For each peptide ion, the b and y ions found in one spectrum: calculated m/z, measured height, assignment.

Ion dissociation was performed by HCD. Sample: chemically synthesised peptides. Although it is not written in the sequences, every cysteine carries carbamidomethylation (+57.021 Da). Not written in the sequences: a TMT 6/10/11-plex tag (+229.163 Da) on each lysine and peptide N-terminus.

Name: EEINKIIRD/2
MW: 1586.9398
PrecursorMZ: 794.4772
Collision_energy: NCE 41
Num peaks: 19
290.146 16 y2
359.213 59 b1
403.230 12 y3
488.255 100 b2
516.314 11 y4
536.824 43 b5^2
550.853 16 y7^2
593.366 45 b6^2
601.339 28 b3
615.374 12 y8^2
649.908 25 b7^2
715.382 28 b4
727.958 30 b8^2
873.572 19 y5
987.615 21 y6
1072.640 24 b5
1100.699 41 y7
1185.724 14 b6
1229.741 43 y8

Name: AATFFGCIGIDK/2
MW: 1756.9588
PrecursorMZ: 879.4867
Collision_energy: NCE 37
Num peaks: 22
301.207 30 b1
372.244 30 b2
376.276 100 y1
473.292 35 b3
491.303 22 y2
604.387 7 y3
620.361 32 b4
661.408 33 y4
767.429 18 b5
774.492 12 y5
824.450 11 b6
934.523 8 y6
984.481 24 b7
991.544 23 y7
1097.565 11 b8
1138.613 16 y8
1154.587 12 b9
1267.671 6 b10
1285.681 10 y9
1382.698 14 b11
1386.729 7 y10
1457.766 7 y11

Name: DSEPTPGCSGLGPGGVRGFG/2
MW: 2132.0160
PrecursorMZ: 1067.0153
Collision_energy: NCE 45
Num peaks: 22
223.108 3 y2
280.129 2 y3
345.197 100 b1
432.229 52 b2
436.230 8 y4
487.264 1 y11^2
535.299 3 y5
561.272 41 b3
592.320 3 y6
658.325 12 b4
746.394 8 y8
759.372 10 b5
803.416 8 y9
913.446 2 b7
916.500 2 y10
973.521 4 y11
1060.553 3 y12
1217.531 1 b10
1220.584 1 y13
1277.606 2 y14
1374.658 5 y15
1572.759 3 y17

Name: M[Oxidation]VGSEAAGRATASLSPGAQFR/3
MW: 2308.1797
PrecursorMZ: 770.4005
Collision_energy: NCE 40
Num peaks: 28
175.119 100 y1
322.187 9 y2
338.182 14 y6^2
377.206 18 b1
450.246 9 y3
521.283 14 y4
578.305 14 y5
620.328 5 b4
675.357 77 y6
681.368 5 y13^2
709.879 14 y14^2
717.864 9 b13^2
762.389 59 y7
780.916 55 y16^2
817.922 9 b15^2
820.407 14 b6
845.437 27 y17^2
875.473 36 y8
888.953 14 y18^2
891.444 9 b7
917.464 55 y19^2
930.478 9 b18^2
962.505 77 y9
966.998 55 y20^2
994.507 9 b19^2
1033.542 50 y10
1134.590 41 y11
1205.627 64 y12

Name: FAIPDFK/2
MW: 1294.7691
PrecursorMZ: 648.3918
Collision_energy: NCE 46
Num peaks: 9
376.276 17 y1
377.239 92 b1
448.276 100 b2
523.344 46 y2
561.360 16 b3
638.371 6 y3
735.424 26 y4
773.440 3 b5
848.508 2 y5

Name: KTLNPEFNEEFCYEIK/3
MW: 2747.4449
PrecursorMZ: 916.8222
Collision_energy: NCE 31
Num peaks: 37
344.742 4 b2^2
376.276 55 y1
401.284 8 b3^2
458.305 41 b4^2
471.252 2 y5^2
489.360 39 y2
506.831 8 b5^2
544.786 1 y6^2
571.353 80 b6^2
587.428 5 b1
618.402 40 y3
644.887 43 b7^2
688.476 2 b2
701.908 43 b8^2
766.430 63 b9^2
781.466 53 y4
801.560 8 b3
830.951 100 b10^2
904.485 39 b11^2
915.603 41 b4
941.496 54 y5
984.500 27 b12^2
1066.032 9 b13^2
1088.565 54 y6
1130.553 24 b14^2
1141.698 15 b6
1187.095 7 b15^2
1217.607 27 y7
1288.767 10 b7
1346.650 12 y8
1402.809 6 b8
1460.693 14 y9
1531.852 3 b9
1607.761 8 y10
1660.895 3 b10
1807.963 2 b11
1833.857 3 y12